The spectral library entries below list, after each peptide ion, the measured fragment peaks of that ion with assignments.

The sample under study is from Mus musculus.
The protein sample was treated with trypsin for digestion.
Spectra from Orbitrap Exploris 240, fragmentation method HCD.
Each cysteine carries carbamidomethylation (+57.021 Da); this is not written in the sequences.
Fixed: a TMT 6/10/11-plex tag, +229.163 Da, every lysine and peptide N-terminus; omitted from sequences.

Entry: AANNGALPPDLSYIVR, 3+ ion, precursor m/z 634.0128
110.070 3
112.086 2 imm. R-17
116.069 2
117.731 2
120.079 2
136.074 6 imm. Y
144.075 2
158.090 2 y1-17
175.116 20 y1
183.146 2
185.089 5 internal PD-28
195.110 2 internal PP
201.120 2 internal LS
212.063 2
213.084 18 internal PD
228.104 6
230.166 17 cleaved tag
243.094 2
243.643 2
248.177 4
257.158 2 y2-17
259.088 2
273.208 4 a1
274.183 4 y2
283.099 2
292.151 8
300.664 19
301.202 12 b1
310.135 9 internal PPD
320.169 2
320.661 3
326.166 4 internal PDL
329.175 19
346.171 2 internal LSY-18
364.181 5 internal LSY
370.240 2 y3-17
372.134 3
372.239 13 b2
376.270 6
387.265 4 y3
395.186 4
395.222 2
413.198 2 internal PDLS
423.217 3 internal LPPD
442.316 3
445.165 3
447.305 6
461.196 2
481.761 11 y8^2+
486.280 38 b3
503.308 2
509.306 2
510.248 5 internal PPDLS
530.255 2
530.287 17 y9^2+
541.382 10
548.263 2
550.327 6 y4
558.248 3
560.388 4
572.328 3 a4
576.257 4 internal PDLSY
600.320 13 b4
613.353 2
629.348 6 a5
637.356 20 y5
640.317 4 b5-17
645.314 4
655.300 2
657.341 76 b5
673.308 5 internal PPDLSY
683.356 8
689.337 3 internal PDLSYI
700.382 56 a6
707.342 2
709.470 3
711.351 9 b6-17
728.318 2
728.376 100 b6
732.426 2 y6-18
750.437 44 y6
758.395 3
786.391 4
796.446 2
813.464 9 a7
836.386 4
837.389 5
841.457 15 b7
849.438 2
865.463 28 y7
885.453 2
944.505 3 y8-18
945.496 2 y8-17
962.513 58 y8
963.599 2
999.533 2
1041.558 3 y9-18
1042.543 5 y9-17
1059.565 52 y9
1173.653 3
Match confidence: 0.99